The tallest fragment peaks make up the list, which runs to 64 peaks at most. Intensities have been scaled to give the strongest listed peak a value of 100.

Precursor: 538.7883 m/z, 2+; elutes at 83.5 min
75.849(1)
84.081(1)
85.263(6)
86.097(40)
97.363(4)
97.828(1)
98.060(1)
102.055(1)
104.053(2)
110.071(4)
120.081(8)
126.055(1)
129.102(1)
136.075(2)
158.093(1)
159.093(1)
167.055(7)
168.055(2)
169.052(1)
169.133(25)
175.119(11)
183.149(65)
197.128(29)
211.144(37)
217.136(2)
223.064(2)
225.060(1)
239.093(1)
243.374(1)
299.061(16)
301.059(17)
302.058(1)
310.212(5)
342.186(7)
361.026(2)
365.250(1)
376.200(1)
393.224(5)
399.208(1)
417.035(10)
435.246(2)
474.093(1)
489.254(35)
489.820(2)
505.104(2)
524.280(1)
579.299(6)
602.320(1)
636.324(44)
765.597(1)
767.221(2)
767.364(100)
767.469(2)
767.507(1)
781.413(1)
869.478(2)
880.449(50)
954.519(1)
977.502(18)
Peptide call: VPIMGWFAR
Certainty: near certain, 99%
Modifications: none
Chemical formula: C52H77N13O10S
Calculated mass: 1075.5637 Da
From protein: 1-acyl-sn-glycerol-3-phosphate acyltransferase (Pden_2015, A1B3L3)
Observed mass: 1075.562 Da
Order not fixed by the main ion series: F7-A8
Explained peaks: {"86.097": "imm L/I", "104.053": "imm M", "120.081": "imm F", "158.093": "y1-NH3+", "159.093": "imm W", "169.133": "a2+", "175.119": "y1+", "183.149": "int(PI-CO)", "197.128": "b2+", "211.144": "int(PI)", "310.212": "b3+", "342.186": "int(PIM)", "376.200": "y3-NH3+", "393.224": "y3+", "399.208": "int(PIMG)", "489.254": "y8++", "579.299": "y4+", "636.324": "y5+", "767.364": "y6+", "880.449": "y7+", "977.502": "y8+"}

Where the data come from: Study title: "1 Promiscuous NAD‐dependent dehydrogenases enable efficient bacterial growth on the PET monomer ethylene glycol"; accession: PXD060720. Material from Paracoccus denitrificans SD1 was analysed. Experimental condition: material: cells. Enzyme: trypsin. These are HCD spectra acquired on Orbitrap Exploris 480.